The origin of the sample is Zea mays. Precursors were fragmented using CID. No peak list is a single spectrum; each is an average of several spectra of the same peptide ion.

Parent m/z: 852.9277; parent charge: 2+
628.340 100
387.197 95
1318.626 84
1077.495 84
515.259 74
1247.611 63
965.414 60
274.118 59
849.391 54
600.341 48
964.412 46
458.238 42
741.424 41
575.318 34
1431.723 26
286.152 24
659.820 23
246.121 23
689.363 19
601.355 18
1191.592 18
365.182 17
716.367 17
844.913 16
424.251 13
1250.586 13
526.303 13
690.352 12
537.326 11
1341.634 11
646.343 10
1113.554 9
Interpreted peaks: y3 = 365.182; y5 = 575.318; y6 = 689.363; y7 = 849.391; y8 = 964.412; y9 = 1077.495; y11 = 1247.611; y12 = 1318.626; y12++ = 659.820; y13 = 1431.723; y13++ = 716.367; b2 = 274.118; b3 = 387.197; b4 = 458.238; b5 = 515.259; b6 = 628.340; b7 = 741.424; a2 = 246.121; a6 = 600.341; a6 M+1 = 601.355
Peptide candidates:
- C[Carbamidomethyl]LIAGLLDC[Carbamidomethyl]NPIMSK: 99%
PTMs: carbamidomethylation on C1 and carbamidomethylation on C9; Molecular formula: C72H125N19O22S3; Calculated monoisotopic mass: 1703.8409 Da; Order taken from the database: C1-L2, P11-I12, M13-K15